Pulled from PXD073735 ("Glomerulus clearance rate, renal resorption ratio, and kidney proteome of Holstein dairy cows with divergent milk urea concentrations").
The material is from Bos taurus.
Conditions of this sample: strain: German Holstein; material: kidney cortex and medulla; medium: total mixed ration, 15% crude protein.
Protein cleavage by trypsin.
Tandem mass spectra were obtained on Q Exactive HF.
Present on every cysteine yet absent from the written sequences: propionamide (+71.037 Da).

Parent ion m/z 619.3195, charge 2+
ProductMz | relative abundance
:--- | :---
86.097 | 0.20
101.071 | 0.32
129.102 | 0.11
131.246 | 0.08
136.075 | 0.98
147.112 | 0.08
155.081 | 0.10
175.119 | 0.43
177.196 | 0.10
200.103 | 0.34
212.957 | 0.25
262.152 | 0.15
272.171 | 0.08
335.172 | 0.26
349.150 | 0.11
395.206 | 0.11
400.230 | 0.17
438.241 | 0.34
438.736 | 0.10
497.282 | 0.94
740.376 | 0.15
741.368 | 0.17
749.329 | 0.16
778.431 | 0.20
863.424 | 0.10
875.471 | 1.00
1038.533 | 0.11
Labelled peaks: y1 +R at 175.119 | y3 +GY at 395.206 | y7 at 778.431 | y8 +P at 875.471 | y8^2+ at 438.241 | y9 +Y at 1038.533 | b3 +AGA at 200.103 | a2 at 101.071 | int QGY at 349.150 | immonium L/I at 86.097 | immonium Y at 136.075
Leading candidate: AGAYPAALQGYR
Chance of being right: 90%
Close rivals: n/a
PTMs: none
Calculated monoisotopic mass: 1236.6251 Da
Mass error: -0.5 ppm
Bond coverage: 5 of 11
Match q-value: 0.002
Taxon: Bos taurus
Residues the ladder does not order: A1-A3, A6-Q9, G10-Y11